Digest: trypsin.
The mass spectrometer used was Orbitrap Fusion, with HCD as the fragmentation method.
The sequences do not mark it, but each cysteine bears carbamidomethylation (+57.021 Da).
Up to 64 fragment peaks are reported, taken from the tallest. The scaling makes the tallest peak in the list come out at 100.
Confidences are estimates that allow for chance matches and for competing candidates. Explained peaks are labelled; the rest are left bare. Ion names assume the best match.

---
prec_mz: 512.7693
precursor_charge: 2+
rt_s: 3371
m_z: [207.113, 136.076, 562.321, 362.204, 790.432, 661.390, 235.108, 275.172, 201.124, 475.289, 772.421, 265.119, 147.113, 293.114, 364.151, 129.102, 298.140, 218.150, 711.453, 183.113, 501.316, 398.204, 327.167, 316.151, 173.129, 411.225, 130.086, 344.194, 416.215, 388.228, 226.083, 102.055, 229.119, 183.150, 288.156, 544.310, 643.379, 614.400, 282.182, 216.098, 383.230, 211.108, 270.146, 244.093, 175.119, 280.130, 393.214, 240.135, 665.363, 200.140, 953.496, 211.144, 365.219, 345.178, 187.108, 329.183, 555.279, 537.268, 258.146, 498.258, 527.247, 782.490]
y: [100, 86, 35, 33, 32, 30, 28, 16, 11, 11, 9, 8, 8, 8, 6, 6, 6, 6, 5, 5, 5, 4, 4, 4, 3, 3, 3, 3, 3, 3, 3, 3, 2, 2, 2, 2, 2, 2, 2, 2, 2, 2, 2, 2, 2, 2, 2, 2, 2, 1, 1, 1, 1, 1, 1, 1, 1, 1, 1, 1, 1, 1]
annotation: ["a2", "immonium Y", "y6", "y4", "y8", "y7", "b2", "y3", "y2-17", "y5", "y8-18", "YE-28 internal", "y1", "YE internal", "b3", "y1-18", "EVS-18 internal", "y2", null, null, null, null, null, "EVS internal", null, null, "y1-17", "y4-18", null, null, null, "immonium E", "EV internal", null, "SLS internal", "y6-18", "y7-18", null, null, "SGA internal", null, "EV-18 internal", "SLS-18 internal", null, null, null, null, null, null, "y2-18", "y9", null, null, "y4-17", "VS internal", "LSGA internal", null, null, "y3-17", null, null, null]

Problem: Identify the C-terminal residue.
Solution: Lysine, symbol K.

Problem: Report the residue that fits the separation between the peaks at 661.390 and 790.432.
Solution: The gap comes to 129.042. The residue that fits is glutamate (E), residue mass 129.043.

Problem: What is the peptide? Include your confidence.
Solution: AYEVSLSGAK (confident)
Probably co-isolated: ENAPIIVGGR, 2+, precursor 513.29. Ions: y1 175.119, b2 244.093, y5 501.316, y6 614.400, y7 711.453, y8 782.490